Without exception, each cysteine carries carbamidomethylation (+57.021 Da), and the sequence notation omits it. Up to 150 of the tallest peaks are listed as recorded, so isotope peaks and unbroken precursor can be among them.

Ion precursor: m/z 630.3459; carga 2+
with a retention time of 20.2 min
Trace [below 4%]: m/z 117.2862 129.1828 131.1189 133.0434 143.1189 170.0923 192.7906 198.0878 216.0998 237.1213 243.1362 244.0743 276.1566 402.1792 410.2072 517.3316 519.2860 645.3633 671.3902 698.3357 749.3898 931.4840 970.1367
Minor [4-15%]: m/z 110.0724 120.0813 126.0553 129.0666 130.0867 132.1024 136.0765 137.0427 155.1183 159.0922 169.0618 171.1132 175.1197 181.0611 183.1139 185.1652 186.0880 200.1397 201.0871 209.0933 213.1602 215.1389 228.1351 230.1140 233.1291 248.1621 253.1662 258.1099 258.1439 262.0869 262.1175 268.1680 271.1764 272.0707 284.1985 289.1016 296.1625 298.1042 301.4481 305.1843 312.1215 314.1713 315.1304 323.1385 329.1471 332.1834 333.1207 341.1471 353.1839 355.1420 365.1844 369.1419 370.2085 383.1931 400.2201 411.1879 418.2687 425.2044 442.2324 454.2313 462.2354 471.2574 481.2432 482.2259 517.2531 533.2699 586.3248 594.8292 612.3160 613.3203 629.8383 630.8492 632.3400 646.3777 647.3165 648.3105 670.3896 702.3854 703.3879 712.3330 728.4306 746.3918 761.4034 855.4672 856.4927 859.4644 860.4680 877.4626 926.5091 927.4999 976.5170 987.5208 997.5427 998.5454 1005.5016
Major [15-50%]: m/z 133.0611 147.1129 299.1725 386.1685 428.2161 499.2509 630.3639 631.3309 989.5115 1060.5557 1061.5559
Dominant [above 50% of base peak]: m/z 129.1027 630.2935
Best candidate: AKAEVDEVLGTK
How sure: high
Formula: C54H94N14O20; Intensity explained: 24%; Backbone bonds with an ion: 11 of 11; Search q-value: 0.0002
Interpreted peaks: 147.11 -> y1 | 248.16 -> y2 | 305.18 -> y3 | 418.27 -> y4 | 517.33 -> y5 | 646.38 -> y6 | 761.40 -> y7 | 989.51 -> y9 | 1060.56 -> y10 | 594.83 -> y11^2 | 200.14 -> b2 | 271.18 -> b3 | 400.22 -> b4 | 129.10 -> y1-H2O | 130.09 -> y1-NH3 | 183.11 -> b2-NH3 | 253.17 -> b3-H2O | 383.19 -> b4-NH3 | 1061.56 -> y10 isotope

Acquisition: Taxonomy: Danio rerio. Sample details: material: gastrointestinal tract. Peptides were generated by digestion with trypsin. Data were collected with HCD fragmentation on Q Exactive HF.